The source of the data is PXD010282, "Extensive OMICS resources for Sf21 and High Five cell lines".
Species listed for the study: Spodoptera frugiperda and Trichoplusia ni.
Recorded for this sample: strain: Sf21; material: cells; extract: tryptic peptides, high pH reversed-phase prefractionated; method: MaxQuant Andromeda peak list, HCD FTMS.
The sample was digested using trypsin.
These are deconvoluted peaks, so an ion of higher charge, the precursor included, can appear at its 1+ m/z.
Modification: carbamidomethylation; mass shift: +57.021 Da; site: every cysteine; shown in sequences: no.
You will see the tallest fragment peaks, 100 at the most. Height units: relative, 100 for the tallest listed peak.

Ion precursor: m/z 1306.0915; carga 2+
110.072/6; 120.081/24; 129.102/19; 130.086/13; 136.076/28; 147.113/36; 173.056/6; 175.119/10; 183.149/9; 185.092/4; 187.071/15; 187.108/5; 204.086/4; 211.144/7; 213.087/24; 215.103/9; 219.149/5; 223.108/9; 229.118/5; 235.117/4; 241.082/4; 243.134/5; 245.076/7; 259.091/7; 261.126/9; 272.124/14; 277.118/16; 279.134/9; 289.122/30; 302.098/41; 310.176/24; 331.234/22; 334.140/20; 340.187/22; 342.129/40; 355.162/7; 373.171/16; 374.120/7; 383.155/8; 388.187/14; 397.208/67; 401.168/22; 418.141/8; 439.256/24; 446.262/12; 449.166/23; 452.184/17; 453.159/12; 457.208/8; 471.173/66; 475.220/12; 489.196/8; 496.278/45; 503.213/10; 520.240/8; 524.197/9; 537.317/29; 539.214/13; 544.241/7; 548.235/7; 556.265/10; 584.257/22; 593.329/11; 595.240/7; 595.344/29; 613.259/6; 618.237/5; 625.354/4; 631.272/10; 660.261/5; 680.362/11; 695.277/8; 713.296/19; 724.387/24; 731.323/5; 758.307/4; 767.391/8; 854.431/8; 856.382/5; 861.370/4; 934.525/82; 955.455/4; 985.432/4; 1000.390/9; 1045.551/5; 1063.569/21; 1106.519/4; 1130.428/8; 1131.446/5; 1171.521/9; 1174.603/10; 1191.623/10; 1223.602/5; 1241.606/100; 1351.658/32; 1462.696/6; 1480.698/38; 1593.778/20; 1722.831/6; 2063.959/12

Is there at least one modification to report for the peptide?
Negative.

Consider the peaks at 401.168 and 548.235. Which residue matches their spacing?
The spacing comes out at 147.067. That corresponds to phenylalanine (F), residue mass 147.068.

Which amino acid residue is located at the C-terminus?
K = lysine.

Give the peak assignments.
y1 (147.113) | y2 (310.176) | y3 (397.208) | y4 (496.278) | y5 (595.344) | y6 (724.387) | y8 (934.525) | y9 (1063.569) | y10 (1191.623) | y11 (1351.658) | y12 (1480.698) | y13 (1593.778) | y14 (1722.831) | y17 (2063.959) | b2 (215.103) | b3 (272.124) | b4 (401.168) | b5 (548.235) | y1-18 (129.102) | y1-17 (130.086) | y9-18 (1045.551) | y10-17 (1174.603) | y12-18 (1462.696) | b4-18 (383.155) | b9-18 (1000.390) | a2 (187.108) | a4 (373.171) | a5 (520.240) | internal DGE (302.098) | internal GEF (334.140) | internal EPI (340.187) | internal PDE (342.129) | internal QEP (355.162) | internal DEE (374.120) | internal ECQ (418.141) | internal PIEV (439.256) | internal DGEF (449.166) | internal PDEE (471.173) | internal EFPD (489.196) | internal PDEEI (584.257) | internal PIEVVS (625.354) | internal PDEEIE (713.296) | Imm-F (120.081) | Imm-Y (136.076)

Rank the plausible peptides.
1. VDGEFPDEEIECQEPIEVVSYK: 0.99